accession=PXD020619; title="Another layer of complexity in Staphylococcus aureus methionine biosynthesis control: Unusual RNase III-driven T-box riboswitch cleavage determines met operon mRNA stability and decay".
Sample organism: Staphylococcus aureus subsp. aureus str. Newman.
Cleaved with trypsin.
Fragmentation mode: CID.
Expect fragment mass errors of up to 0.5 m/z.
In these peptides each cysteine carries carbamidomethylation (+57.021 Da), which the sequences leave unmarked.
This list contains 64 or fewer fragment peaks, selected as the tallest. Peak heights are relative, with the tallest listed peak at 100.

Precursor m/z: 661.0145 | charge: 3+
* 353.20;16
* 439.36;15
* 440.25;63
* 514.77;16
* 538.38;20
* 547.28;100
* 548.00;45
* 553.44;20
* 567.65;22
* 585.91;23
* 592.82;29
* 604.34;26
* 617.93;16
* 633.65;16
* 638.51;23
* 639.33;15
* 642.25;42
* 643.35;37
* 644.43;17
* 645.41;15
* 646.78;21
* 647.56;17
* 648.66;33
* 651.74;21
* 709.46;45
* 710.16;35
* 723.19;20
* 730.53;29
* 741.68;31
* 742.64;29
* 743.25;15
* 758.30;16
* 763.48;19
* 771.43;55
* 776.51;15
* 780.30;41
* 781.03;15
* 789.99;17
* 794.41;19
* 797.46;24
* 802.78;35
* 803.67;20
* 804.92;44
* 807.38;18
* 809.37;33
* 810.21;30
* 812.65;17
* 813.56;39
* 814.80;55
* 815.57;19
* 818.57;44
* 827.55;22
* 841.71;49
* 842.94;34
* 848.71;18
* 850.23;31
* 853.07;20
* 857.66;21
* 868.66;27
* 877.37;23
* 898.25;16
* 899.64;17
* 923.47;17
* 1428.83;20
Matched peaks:
353.20,y3 +APR(+10)
440.25,y4 +S
553.44,y5 +I
797.46,y7 +ED
813.56,y15++
730.53,b6
592.82,b11++
1428.83,b13 +ED
771.43,b14++ +I
814.80,b15++ +S
850.23,b16++ +A
648.66,b12-H2O++
841.71,b16-H2O++
ID: LLEPNYGGINLEDISAPR(+10) - fairly high, 90%
Monoisotopic mass: 1980.0192 Da | Intensity explained: 26% | Bond coverage: 7 of 17 | Protein: NADP-dependent malic enzyme, malate dehydrogenase (maeB, A0A0H3K8Z1) | Position in protein: 122-139 | Protein's organism: Staphylococcus aureus | Measured neutral mass: 1980.022 Da | Order taken from the database: L1-E3, P4-Y6, G7-L11, E12-D13, P17-R18